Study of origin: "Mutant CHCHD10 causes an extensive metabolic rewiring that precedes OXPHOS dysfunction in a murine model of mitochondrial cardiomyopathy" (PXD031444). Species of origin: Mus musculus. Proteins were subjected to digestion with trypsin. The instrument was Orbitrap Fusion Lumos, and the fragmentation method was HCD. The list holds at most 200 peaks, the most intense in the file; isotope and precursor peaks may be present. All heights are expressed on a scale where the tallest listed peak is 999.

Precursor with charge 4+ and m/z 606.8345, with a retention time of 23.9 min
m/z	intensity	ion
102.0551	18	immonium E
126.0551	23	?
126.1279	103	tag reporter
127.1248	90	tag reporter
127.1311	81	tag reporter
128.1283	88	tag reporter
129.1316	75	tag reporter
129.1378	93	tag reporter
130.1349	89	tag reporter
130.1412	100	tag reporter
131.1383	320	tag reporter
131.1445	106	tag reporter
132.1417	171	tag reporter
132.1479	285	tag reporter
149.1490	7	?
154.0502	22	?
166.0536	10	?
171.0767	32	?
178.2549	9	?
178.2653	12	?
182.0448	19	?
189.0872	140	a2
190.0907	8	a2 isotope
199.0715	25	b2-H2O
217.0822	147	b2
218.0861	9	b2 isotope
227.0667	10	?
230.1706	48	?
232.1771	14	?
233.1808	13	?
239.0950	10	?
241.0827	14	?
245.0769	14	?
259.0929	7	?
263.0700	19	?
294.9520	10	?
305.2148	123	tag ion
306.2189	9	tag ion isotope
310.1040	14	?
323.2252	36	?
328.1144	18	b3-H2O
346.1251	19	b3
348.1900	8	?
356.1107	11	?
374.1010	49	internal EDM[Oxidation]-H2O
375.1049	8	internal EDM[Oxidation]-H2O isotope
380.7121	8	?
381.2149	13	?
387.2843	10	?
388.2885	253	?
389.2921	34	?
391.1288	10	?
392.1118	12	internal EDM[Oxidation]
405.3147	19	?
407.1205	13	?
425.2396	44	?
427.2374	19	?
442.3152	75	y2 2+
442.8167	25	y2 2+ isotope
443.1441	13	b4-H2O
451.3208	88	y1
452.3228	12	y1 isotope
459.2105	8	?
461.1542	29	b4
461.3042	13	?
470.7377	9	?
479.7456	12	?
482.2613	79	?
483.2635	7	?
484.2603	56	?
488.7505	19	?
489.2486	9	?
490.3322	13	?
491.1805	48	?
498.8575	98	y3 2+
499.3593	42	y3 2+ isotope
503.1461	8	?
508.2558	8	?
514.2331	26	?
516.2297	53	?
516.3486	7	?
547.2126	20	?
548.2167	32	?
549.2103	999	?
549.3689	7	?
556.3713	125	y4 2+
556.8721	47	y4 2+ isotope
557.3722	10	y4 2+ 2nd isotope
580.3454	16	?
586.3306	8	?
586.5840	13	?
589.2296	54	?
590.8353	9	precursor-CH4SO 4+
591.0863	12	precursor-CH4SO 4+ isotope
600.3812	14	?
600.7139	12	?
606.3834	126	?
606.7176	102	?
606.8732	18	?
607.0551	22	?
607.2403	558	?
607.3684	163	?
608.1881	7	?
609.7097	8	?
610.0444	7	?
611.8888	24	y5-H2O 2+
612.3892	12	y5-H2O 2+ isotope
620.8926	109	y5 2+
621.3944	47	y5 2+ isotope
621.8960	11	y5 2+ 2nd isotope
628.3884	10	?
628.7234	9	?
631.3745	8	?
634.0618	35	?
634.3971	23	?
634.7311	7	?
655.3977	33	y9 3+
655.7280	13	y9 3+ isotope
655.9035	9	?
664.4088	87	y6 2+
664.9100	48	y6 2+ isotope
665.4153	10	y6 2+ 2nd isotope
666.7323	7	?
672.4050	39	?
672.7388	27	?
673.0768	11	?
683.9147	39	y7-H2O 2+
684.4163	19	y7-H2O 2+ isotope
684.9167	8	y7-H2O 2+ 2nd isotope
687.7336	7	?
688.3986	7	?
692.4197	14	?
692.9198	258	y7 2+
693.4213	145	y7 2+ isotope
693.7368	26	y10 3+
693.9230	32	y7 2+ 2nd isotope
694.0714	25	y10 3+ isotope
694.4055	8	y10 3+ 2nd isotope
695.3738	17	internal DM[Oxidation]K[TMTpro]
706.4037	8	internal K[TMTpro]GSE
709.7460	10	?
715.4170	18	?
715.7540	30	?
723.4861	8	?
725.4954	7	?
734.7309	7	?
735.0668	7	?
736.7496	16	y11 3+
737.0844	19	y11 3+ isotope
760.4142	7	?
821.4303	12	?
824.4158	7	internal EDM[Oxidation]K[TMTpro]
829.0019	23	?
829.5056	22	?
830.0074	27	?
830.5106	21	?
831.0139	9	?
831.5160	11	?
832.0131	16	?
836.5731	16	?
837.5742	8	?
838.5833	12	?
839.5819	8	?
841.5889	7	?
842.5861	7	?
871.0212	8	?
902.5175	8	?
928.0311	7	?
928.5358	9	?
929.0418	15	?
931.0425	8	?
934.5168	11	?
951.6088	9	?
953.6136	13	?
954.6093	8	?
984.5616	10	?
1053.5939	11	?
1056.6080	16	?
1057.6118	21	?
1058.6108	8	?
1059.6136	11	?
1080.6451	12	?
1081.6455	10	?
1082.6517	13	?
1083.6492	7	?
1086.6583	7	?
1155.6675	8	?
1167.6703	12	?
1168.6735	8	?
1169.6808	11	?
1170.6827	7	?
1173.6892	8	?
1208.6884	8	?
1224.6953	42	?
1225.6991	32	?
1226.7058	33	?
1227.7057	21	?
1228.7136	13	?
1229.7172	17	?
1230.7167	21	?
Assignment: SEEDM[Oxidation]K[TMTpro]GSEDLK[TMTpro]K[TMTpro]
Reliability: 99%
Elemental formula: C84[13C]21H177N19[15N]6O36S; Calculated mass: 2423.3035 Da; Intensity explained: 47%; Cleavages seen: 10 of 12; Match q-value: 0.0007; Measured neutral mass: 2423.309 Da